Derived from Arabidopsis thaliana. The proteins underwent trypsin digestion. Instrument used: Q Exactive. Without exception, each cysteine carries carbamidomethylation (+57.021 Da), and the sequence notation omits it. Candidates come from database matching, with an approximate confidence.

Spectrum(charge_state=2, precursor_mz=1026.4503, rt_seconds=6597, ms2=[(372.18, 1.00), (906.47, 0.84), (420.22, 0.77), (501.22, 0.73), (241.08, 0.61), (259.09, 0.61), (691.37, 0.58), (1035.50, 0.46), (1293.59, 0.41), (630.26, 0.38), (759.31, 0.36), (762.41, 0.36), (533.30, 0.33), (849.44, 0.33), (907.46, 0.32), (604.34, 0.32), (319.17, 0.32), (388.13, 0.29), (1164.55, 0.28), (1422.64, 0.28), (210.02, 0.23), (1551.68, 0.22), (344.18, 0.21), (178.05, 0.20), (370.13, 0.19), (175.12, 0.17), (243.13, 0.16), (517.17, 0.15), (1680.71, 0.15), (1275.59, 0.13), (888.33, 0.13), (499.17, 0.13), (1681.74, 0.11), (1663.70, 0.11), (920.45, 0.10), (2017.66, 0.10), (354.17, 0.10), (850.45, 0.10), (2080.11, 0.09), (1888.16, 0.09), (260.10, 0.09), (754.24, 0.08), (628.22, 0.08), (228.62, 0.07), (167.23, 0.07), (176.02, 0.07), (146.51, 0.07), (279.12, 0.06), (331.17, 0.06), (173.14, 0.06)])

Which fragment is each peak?
175.12 [y1 +R] | 319.17 [y3 +GS] | 420.22 [y4 +T] | 533.30 [y5 +I] | 604.34 [y6 +A] | 691.37 [y7 +S] | 762.41 [y8 +A] | 849.44 [y9 +S] | 906.47 [y10 +G] | 1035.50 [y11 +E] | 1164.55 [y12 +E] | 1293.59 [y13 +E] | 1422.64 [y14 +E] | 1551.68 [y15 +E] | 1680.71 [y16 +E] | 259.09 [b2 +(+42.01)-SE] | 372.18 [b3 +I] | 501.22 [b4 +E] | 630.26 [b5 +E] | 759.31 [b6 +E] | 888.33 [b7 +E] | 1275.59 [y13-H2O] | 1663.70 [y16-NH3] | 241.08 [b2-H2O] | 354.17 [b3-H2O] | 344.18 [a3] | 243.13 [int(EI)] | 370.13 [int(EEE-H2O)] | 388.13 [int(EEE)] | 517.17 [int(EEEE)]

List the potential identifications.
(+42.01)-SEIEEEEEEGSASAITGSR [secure]

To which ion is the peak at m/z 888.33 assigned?
What appears at m/z 888.33 is b7, namely the first 7 residues (SEIEEEE), charge 1+.

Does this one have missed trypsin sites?
It has none.

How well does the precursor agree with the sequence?
The calculated value is m/z 1026.4480, and the resulting error is +2.2 ppm.

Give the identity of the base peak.
m/z 372.18 corresponds to b3, i.e. the first 3 residues (SEI), charge 1+.